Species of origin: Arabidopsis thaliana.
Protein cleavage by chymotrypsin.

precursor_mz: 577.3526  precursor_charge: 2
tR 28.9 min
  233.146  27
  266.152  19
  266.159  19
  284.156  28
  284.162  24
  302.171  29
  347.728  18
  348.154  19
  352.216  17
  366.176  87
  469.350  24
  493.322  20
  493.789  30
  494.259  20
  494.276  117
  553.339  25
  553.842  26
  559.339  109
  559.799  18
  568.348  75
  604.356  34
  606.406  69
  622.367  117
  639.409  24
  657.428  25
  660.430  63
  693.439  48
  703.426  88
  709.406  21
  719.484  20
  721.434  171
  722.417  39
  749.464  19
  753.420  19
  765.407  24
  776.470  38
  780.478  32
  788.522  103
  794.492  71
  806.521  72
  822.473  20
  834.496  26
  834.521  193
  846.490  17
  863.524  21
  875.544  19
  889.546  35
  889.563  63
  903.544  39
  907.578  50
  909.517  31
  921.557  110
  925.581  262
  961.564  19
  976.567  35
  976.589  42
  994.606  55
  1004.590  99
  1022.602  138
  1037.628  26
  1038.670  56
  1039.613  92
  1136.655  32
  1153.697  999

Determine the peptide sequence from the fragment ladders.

The precursor at m/z 577.3526, charge 2+, has a neutral mass of 1152.691 Da.

y ions: C-terminus first, starting mass water plus a proton (19.018):
y2 233.146: +214.128 = a gap that may be L/I + T (this step gives no order)
y? 660.430: +427.284 = a gap, left open
y? 788.522: +128.092 = K
y? 925.581: +137.059 = H
y? 1038.670: +113.089 = L/I
Step from the final y ion to the whole peptide (MH+): 115.03 = D

b series, reading in from the N-terminus, initial value a proton (1.007):
b? 366.176: +365.169 = a gap, left open
b? 494.276: +128.100 = K
b? 622.367: +128.091 = K
b? 721.434: +99.067 = V
b? 834.521: +113.087 = L/I
b? 921.557: +87.036 = S
b? 1022.602: +101.045 = T
The gap from the last b ion to the whole peptide (MH+, less water) is 113.09, which corresponds to L/I

This spectrum was matched to DLHKKVISTL, which has a computed mass of 1152.687 Da. The steps do not tell L from I, so the letters chosen there are not shown by the ladders.

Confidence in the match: 99%
Peak identities:
y2: 233.146
y6: 660.430
y7: 788.522
y8: 925.581
y9: 1038.670
b3: 366.176
b4: 494.276
b5: 622.367
b6: 721.434
b7: 834.521
b8: 921.557
b9: 1022.602
y3-H2O: 302.171
y8-H2O: 907.578
b5-H2O: 604.356
b6-H2O: 703.426
b6-H2O++: 352.216
b8-H2O: 903.544
b9-H2O: 1004.590
a6: 693.439
a7: 806.521
a9: 994.606
precursor-H2O++: 568.348
precursor: 1153.697
int. HK: 266.159
int. KKVI: 469.350
int. HKKV: 493.322